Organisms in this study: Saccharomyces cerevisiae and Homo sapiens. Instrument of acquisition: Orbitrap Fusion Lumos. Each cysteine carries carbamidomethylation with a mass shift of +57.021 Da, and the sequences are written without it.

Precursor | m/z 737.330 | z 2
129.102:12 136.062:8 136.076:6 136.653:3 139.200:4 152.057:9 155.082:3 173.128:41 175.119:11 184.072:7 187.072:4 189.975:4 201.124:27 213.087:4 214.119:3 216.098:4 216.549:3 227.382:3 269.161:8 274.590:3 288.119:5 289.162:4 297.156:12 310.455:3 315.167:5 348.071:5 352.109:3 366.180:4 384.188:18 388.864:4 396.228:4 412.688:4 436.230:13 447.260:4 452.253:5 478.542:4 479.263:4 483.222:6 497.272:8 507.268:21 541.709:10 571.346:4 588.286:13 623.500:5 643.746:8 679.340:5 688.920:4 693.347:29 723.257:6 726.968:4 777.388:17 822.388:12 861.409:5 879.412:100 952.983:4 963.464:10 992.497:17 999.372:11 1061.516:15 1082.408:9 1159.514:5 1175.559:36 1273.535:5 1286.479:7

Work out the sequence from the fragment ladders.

Precursor m/z 737.330, charge 2+, neutral mass 1472.645 Da.

Here is the y series, read from the C-terminus and starting from water plus a proton (19.018):
y1 175.119: +156.101 = R
y2 289.162: +114.043 = N
y3 436.230: +147.068 = F
y4 507.268: +71.038 = A
y5 693.347: +186.079 = W
y6 822.388: +129.041 = E
y7 879.412: +57.024 = G
y8 992.497: +113.085 = L/I
y 1273.535: +281.038 = a gap of unknown composition
MH+ - last y ion: 200.12 = perhaps L/I + S, or T + V (order unknown)

Reading the b ions from the N-terminus, with a proton (1.007) as the start:
b2 201.124: +200.117 = perhaps L/I + S, or T + V (order unknown)
b3 315.167: +114.043 = N

Joining the ladders at b 315.167 and y 992.497: 167.00 = S(+79.97)

Together the steps give {200.117}NS[+79.9663]LGEWAFNR, with each open stretch written as its mass. Each L may be isoleucine.

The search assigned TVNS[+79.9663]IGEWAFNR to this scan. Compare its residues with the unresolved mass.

- TV: calculated 200.116, observed 200.117
Whole peptide: calculated 1472.645 Da, measured 1472.645.

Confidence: secure
Fragment ions: 173.128 a2 | 175.119 y1 | 187.072 int. GE | 201.124 b2 | 214.119 int. VN | 289.162 y2 | 297.156 b3-H2O | 315.167 b3 | 384.188 b4-H3PO4 | 436.230 y3 | 497.272 b5-H3PO4 | 507.268 y4 | 588.286 y10-H3PO4^2+ | 693.347 y5 | 822.388 y6 | 861.409 y7-H2O | 879.412 y7 | 992.497 y8 | 1061.516 y9-H3PO4 | 1175.559 y10-H3PO4 | 1273.535 y10